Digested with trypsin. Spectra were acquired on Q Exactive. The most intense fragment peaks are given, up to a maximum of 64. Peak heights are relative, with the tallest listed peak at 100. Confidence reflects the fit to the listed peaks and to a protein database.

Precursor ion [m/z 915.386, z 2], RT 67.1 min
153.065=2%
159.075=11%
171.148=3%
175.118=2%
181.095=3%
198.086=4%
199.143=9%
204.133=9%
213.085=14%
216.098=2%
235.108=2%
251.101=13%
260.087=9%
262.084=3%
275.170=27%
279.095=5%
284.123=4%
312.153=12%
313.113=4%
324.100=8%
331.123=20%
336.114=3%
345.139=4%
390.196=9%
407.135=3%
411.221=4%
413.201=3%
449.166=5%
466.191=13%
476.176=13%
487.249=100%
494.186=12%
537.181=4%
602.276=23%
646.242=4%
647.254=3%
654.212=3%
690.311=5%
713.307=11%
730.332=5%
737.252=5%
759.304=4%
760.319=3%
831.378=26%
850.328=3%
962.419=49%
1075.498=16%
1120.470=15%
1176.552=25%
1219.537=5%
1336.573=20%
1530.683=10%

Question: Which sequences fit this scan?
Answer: {"ASGDYC(cam)TIMTQDPDAGK": "very high"}

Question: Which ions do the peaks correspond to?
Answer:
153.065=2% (?)
159.075=11% (b2)
171.148=3% (?)
175.118=2% (?)
181.095=3% (?)
198.086=4% (b3-H2O)
199.143=9% (?)
204.133=9% (y2)
213.085=14% (internal DP)
216.098=2% (b3)
235.108=2% (?)
251.101=13% (internal DY-CO)
260.087=9% (internal SGD)
262.084=3% (internal C(cam)T)
275.170=27% (y3)
279.095=5% (internal DY)
284.123=4% (internal PDA)
312.153=12% (?)
313.113=4% (b4-H2O)
324.100=8% (internal YC(cam))
331.123=20% (b4)
336.114=3% (internal GDY)
345.139=4% (internal TQD)
390.196=9% (y4)
407.135=3% (?)
411.221=4% (?)
413.201=3% (?)
449.166=5% (?)
466.191=13% (a5)
476.176=13% (b5-H2O)
487.249=100% (y5)
494.186=12% (b5)
537.181=4% (?)
602.276=23% (y6)
646.242=4% (?)
647.254=3% (?)
654.212=3% (b6)
690.311=5% (?)
713.307=11% (y7-NH3)
730.332=5% (y7)
737.252=5% (b7-H2O)
759.304=4% (?)
760.319=3% (?)
831.378=26% (y8)
850.328=3% (b8-H2O)
962.419=49% (y9)
1075.498=16% (y10)
1120.470=15% (?)
1176.552=25% (y11)
1219.537=5% (?)
1336.573=20% (y12)
1530.683=10% (?)

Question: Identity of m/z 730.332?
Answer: What appears at m/z 730.332 is y7, namely the last 7 residues (QDPDAGK), charge 1+.

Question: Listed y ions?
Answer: y2, y3, y4, y5, y6, y7, y8, y9, y10, y11 and y12.

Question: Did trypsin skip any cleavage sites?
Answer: None were missed.